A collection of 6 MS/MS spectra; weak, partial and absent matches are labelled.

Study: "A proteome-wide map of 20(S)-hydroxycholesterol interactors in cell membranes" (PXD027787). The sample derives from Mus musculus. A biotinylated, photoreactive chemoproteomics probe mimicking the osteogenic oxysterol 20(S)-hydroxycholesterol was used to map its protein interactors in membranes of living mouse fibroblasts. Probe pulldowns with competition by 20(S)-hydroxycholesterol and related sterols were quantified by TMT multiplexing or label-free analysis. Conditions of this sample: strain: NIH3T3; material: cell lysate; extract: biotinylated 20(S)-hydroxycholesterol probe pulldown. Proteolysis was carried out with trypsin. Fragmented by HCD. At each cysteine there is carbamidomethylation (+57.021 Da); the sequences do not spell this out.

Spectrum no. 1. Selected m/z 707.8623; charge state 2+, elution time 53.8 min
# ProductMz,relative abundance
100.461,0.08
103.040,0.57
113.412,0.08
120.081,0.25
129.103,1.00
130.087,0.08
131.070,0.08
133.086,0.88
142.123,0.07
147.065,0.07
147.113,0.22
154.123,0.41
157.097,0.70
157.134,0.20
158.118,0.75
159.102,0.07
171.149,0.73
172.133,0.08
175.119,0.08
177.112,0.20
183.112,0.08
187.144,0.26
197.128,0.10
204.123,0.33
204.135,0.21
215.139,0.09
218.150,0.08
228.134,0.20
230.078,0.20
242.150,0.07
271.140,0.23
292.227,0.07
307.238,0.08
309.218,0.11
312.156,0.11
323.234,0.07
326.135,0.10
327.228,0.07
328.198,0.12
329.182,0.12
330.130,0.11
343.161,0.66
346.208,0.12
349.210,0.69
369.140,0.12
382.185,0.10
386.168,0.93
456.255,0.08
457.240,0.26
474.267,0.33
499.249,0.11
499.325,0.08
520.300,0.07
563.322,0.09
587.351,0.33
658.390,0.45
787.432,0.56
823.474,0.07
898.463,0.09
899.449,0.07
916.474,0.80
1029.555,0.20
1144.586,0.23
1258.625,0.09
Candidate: (+43.01)-LNDLEEALQQAK
Confidence: 90%
Error: +0.1 ppm | Bond coverage: 11 of 11
Marked peaks: 129.103 -> a1, 386.168 -> b3, 916.474 -> y8, 157.097 -> b1, 343.161 -> int. NDL, 787.432 -> y7, 658.390 -> y6, 474.267 -> y4, 587.351 -> y5, 457.240 -> y4-17, 1144.586 -> y10, 271.140 -> b2, 147.113 -> y1, 1029.555 -> y9, 230.078 -> int. ND, 346.208 -> y3, 328.198 -> y3-18, 369.140 -> b3-17, 329.182 -> y3-17, 499.249 -> b4, 330.130 -> int. EEA, 1258.625 -> y11, 898.463 -> y8-18, 456.255 -> y4-18, 130.087 -> y1-17, 218.150 -> y2, 242.150 -> int. LQ, 899.449 -> y8-17

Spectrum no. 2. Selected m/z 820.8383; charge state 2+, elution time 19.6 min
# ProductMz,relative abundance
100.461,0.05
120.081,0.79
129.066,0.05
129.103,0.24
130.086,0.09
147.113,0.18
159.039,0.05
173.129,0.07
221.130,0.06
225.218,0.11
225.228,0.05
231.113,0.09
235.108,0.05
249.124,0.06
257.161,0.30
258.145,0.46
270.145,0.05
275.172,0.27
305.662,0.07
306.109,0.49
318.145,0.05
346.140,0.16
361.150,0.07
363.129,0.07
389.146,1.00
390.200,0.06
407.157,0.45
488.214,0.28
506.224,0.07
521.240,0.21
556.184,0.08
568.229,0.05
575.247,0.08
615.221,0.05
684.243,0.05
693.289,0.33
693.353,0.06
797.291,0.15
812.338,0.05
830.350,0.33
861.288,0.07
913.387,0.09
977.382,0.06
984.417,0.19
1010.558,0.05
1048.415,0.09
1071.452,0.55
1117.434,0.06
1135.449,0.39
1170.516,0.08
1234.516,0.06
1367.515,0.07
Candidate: (+43.01)-DFTVSAM(+15.99)HGDMDQK
Confidence: 90%
Error: +0.8 ppm | Bond coverage: 12 of 13
Marked peaks: 389.146 -> b3-18, 120.081 -> F immonium, 1071.452 -> y10-64, 306.109 -> b2, 258.145 -> y2-17, 407.157 -> b3, 1135.449 -> y10, 693.289 -> y6, 830.350 -> y7, 257.161 -> y2-18, 488.214 -> b4-18, 275.172 -> y2, 129.103 -> y1-18, 521.240 -> y4, 984.417 -> y9-64, 147.113 -> y1, 231.113 -> int. FT-18, 1048.415 -> y9, 913.387 -> y8-64, 130.086 -> y1-17, 1170.516 -> y11-64, 575.247 -> b5-18, 506.224 -> b4, 249.124 -> int. FT, 390.200 -> y3, 1234.516 -> y11, 977.382 -> y8, 1117.434 -> y10-18, 221.130 -> int. FT-28, 159.039 -> b1, 568.229 -> y10^2+

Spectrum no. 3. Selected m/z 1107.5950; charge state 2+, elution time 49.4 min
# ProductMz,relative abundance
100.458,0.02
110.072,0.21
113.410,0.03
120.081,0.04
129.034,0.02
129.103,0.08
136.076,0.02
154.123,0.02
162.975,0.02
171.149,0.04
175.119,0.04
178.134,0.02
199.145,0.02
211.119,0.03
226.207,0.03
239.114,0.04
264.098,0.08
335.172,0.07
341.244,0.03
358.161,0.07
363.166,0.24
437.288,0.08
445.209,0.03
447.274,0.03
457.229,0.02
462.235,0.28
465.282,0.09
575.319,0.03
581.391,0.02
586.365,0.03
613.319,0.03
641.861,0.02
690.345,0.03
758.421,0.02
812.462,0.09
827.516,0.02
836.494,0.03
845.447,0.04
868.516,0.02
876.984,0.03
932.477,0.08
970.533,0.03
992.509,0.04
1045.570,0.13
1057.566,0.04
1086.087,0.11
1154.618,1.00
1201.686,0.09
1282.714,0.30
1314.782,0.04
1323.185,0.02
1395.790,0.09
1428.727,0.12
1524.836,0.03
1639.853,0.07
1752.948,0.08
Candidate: (+43.01)-YGVVLDEIKPSSAPELQAVR
Confidence: 85%
Could also be: other, 15%
Error: +2.8 ppm | Bond coverage: 13 of 19
Marked peaks: 1154.618 -> y11, 1282.714 -> y12, 462.235 -> b4, 363.166 -> b3, 1395.790 -> y13, 812.462 -> y7, 264.098 -> b2, 932.477 -> b8, 1752.948 -> y16, 1639.853 -> y15, 335.172 -> a3, 358.161 -> int. LDE, 171.149 -> int. VV-28, 1057.566 -> y10, 175.119 -> y1, 586.365 -> y5, 575.319 -> b5, 876.984 -> y16^2+, 970.533 -> y9, 1524.836 -> y14, 690.345 -> b6, 641.861 -> y12^2+, 199.145 -> int. VV, 457.229 -> int. VLDE, 136.076 -> Y immonium

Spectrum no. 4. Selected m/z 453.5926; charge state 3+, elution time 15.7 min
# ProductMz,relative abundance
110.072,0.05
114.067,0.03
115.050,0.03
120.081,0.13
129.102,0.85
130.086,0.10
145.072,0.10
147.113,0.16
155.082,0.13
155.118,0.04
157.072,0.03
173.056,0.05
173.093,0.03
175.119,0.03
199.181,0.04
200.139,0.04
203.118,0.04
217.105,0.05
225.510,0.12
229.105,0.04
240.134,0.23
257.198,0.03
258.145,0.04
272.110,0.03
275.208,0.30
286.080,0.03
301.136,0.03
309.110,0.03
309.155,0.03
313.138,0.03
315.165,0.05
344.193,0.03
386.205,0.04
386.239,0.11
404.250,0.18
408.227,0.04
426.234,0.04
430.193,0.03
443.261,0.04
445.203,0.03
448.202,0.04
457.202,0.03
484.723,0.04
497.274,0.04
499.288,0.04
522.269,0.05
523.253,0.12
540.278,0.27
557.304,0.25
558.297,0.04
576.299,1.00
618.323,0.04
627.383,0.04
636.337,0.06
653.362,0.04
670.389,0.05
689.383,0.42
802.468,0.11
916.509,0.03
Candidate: (+43.01)-KATVNLLGDEKK
Confidence: 55%
Could also be: other, 45%
Marked peaks: 576.299 -> y5, 129.102 -> y1-18, 689.383 -> y6, 275.208 -> y2, 540.278 -> b5-17, 557.304 -> b5, 240.134 -> int. EK-18, 404.250 -> y3, 147.113 -> y1, 155.082 -> int. AT-18, 386.239 -> y3-18, 802.468 -> y7, 130.086 -> y1-17, 670.389 -> b6, 173.056 -> int. GD, 315.165 -> int. TVN, 258.145 -> int. EK, 426.234 -> b4-17, 653.362 -> b6-17, 499.288 -> y9-18^2+, 386.205 -> int. ATVN, 443.261 -> b4, 916.509 -> y8, 257.198 -> y2-18, 344.193 -> b3, 173.093 -> int. AT, 430.193 -> int. GDEK

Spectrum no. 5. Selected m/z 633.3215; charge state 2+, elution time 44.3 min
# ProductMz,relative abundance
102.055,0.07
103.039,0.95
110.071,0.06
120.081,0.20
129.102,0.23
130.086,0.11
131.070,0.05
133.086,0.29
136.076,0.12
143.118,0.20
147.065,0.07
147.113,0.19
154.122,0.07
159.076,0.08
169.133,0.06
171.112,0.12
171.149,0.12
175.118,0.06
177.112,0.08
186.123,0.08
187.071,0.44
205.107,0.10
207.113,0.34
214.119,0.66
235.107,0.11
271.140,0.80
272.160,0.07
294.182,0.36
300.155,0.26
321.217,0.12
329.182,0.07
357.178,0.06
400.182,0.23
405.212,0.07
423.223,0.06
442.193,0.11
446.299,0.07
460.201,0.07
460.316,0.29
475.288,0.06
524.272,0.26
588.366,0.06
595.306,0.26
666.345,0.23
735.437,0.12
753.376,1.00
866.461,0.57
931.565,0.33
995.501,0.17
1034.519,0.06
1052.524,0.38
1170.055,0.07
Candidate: (+43.01)-GLGEISAATEFK
Confidence: 80%
Could also be: other, 20%
Marked peaks: 753.376 -> y7, 271.140 -> b3, 214.119 -> b2, 866.461 -> y8, 187.071 -> int. GE, 1052.524 -> y10, 294.182 -> y2, 524.272 -> y4, 595.306 -> y5, 300.155 -> int. LGE, 129.102 -> y1-18, 666.345 -> y6, 400.182 -> b4, 120.081 -> F immonium, 143.118 -> int. LG-28, 147.113 -> y1, 995.501 -> y9, 171.112 -> int. LG, 130.086 -> y1-17, 159.076 -> int. SA, 186.123 -> a2, 272.160 -> int. ISA, 405.212 -> y3-18, 102.055 -> E immonium, 1034.519 -> y10-18, 423.223 -> y3

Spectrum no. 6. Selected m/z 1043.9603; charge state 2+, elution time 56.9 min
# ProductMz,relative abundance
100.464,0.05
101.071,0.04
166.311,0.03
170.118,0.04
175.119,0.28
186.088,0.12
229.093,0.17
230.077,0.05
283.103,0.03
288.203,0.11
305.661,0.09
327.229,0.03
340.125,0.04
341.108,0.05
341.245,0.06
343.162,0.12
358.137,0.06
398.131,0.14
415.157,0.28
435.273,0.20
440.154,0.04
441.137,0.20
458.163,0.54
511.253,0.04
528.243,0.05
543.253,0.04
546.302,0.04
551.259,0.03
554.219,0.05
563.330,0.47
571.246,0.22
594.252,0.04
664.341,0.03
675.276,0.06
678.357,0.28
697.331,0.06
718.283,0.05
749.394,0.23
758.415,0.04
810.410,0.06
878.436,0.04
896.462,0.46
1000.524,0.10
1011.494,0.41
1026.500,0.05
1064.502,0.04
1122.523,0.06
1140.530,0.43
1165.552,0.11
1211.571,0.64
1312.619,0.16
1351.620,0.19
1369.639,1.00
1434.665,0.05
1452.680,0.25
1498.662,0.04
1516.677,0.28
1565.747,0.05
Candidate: (+43.01)-GQNDLM(+15.99)GTAEDFADQFLR
Confidence: 35%
Could also be: other, 65%
Marked peaks: 1369.639 -> y12, 1211.571 -> y10, 458.163 -> b4, 563.330 -> y4, 896.462 -> y7, 1140.530 -> y9, 1011.494 -> y8, 175.119 -> y1, 1516.677 -> y13, 678.357 -> y5, 1452.680 -> y13-64, 749.394 -> y6, 571.246 -> b5, 441.137 -> b4-17, 435.273 -> y3, 1351.620 -> y12-18, 229.093 -> b2, 1312.619 -> y11, 343.162 -> int. NDL, 288.203 -> y2, 1122.523 -> y9-18, 358.137 -> int. QND, 718.283 -> b6, 230.077 -> int. ND, 554.219 -> b5-17, 101.071 -> Q immonium, 543.253 -> a5, 1498.662 -> y13-18, 440.154 -> b4-18, 546.302 -> y4-17